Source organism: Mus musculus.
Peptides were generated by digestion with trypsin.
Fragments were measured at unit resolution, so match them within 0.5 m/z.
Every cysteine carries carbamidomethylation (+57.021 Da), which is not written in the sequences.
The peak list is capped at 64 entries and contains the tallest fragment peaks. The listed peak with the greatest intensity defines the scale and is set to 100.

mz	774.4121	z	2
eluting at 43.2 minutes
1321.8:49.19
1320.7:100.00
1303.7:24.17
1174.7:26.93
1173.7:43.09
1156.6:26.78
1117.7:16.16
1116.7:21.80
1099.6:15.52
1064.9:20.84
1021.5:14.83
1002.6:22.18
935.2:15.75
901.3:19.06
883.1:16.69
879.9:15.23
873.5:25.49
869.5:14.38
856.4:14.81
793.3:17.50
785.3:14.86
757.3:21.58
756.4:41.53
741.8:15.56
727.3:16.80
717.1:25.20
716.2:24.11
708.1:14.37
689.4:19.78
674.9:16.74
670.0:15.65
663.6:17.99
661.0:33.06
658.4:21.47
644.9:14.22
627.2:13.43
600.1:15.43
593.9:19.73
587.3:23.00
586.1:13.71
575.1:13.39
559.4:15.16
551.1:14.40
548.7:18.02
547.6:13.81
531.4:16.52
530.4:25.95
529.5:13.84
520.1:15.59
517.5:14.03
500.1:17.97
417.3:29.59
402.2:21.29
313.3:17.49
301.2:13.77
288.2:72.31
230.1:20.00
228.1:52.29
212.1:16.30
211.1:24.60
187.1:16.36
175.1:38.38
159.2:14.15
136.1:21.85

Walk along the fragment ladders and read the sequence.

At charge 2+, a precursor m/z of 774.4121 gives a neutral mass of 1546.810 Da.

Starting from water plus a proton (19.018), the y series reads from the C-terminus:
y1 175.1: +156.1 = R
y2 288.2: +113.1 = L/I
y3 417.3: +129.1 = E
y4 530.4: +113.1 = L/I
y5 658.4: +128.0 = K/Q
y7 873.5: +215.1 = a gap that fits K/Q + S, or N + T (order open)
y8 1002.6: +129.1 = E
y9 1116.7: +114.1 = N
y10 1173.7: +57.0 = G
y11 1320.7: +147.0 = F
Subtract the last y ion from the whole peptide (MH+): 227.1 = a gap that fits A + R, or K/Q + V, or L/I + N (order open)

These steps get as far as (227.1 Da)FGNE(215.1 Da)(K/Q)LELR, leaving the gaps open. L = Leu or Ile.

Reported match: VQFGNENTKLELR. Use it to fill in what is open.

227.1 Da is VQ, whose residues add up to 227.127.
215.1 Da is NT, whose residues add up to 215.091.
Calculated mass 1546.810 Da; observed 1546.810 Da.

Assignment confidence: 0.99
Annotated peaks:
y11 1320.7
y2 288.2
b2 228.1
y11 iso1 1321.8
y10 1173.7
y1 175.1
y11++ 661.0
y3 417.3
y10 iso1 1174.7
y10-NH3 1156.6
y4 530.4
y7 873.5
b2-NH3 211.1
y11-NH3 1303.7
y10++ 587.3
y8 1002.6
y9 1116.7
y5 658.4
y9 iso1 1117.7
y9-NH3 1099.6